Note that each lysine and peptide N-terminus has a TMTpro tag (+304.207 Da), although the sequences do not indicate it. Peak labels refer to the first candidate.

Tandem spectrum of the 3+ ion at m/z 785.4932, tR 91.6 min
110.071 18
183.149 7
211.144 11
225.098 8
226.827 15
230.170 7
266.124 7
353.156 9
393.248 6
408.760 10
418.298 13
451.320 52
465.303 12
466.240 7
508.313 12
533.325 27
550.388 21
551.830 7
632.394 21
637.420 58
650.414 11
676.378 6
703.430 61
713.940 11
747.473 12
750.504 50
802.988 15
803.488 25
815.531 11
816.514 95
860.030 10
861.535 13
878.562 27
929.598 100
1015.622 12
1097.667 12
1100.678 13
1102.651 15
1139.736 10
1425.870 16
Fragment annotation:
110.071,immonium H
183.149,int. LP-CO
211.144,int. LP
225.098,int. SH
266.124,int. HQ
353.156,int. SHQ
418.298,b1
451.320,y1
466.240,int. LSHQ
508.313,y6++
533.325,b2
550.388,y2
551.830,y7++
632.394,b3
637.420,y3
676.378,int. PLLSHQ
703.430,b4
750.504,y4
802.988,b12++
803.488,b12++ isotope
816.514,b5
861.535,y5-NH3
878.562,y5
929.598,b6
1015.622,y6
1102.651,y7
1139.736,b8
1425.870,y10
Proposed sequence: LDVALLPLLSHQLSVK
ID confidence: high, 99%
PTMs: only the fixed ones
Formula: C97[13C]14H190N22[15N]4O28
Calculated monoisotopic mass: 2353.4594 Da
Cleavages seen: 14 of 15
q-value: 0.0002
Precursor neutral mass: 2353.458 Da

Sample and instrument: Proteins were digested with trypsin. Data were collected on Orbitrap Fusion Lumos.